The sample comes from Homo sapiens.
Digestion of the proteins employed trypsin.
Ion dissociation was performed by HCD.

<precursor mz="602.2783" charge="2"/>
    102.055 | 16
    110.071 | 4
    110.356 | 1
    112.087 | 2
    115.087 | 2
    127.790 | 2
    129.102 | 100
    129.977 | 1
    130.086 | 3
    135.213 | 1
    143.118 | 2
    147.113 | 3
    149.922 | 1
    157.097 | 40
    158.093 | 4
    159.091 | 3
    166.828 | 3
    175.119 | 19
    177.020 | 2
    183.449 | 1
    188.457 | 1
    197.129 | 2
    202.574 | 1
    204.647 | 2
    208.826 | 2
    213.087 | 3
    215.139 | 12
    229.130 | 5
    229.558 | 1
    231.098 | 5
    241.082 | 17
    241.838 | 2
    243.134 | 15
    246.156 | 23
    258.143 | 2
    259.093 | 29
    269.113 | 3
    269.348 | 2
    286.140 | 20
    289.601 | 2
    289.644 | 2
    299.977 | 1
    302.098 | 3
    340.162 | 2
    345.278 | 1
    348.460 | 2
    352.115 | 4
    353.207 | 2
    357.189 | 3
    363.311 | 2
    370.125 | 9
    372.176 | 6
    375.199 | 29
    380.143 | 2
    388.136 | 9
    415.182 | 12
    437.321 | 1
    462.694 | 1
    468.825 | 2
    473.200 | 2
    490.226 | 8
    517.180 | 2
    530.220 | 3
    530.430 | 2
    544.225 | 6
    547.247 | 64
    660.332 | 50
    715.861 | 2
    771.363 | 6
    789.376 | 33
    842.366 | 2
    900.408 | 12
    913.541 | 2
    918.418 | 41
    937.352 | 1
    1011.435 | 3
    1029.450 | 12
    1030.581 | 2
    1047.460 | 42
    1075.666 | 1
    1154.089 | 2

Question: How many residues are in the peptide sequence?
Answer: Peptide length = 10 residues.

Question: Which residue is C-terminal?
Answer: Arginine (R).

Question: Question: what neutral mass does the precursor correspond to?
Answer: The expression (m/z − 1.00728) × 2 evaluates to 1202.542 Da.

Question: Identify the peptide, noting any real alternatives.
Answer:
#1 [+43.0058]-IEEELGDEAR [99%]

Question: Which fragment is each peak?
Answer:
  129.102 a1
  547.247 y5
  660.332 y6
  1047.460 y9
  918.418 y8
  157.097 b1
  789.376 y7
  375.199 y3
  259.093 EE internal
  246.156 y2
  286.140 b2
  175.119 y1
  241.082 EE-18 internal
  102.055 immonium E
  243.134 EL internal
  900.408 y8-18
  215.139 EL-28 internal
  415.182 b3
  370.125 EEE-18 internal
  388.136 EEE internal
  490.226 y4
  771.363 y7-18
  372.176 EEL internal
  544.225 b4
  231.098 EE-28 internal
  229.130 y2-17
  158.093 y1-17
  530.220 y5-17
  1011.435 b9-18
  302.098 GDE internal
  357.189 y3-18
  473.200 y4-17
  112.087 immonium R-17
  258.143 a2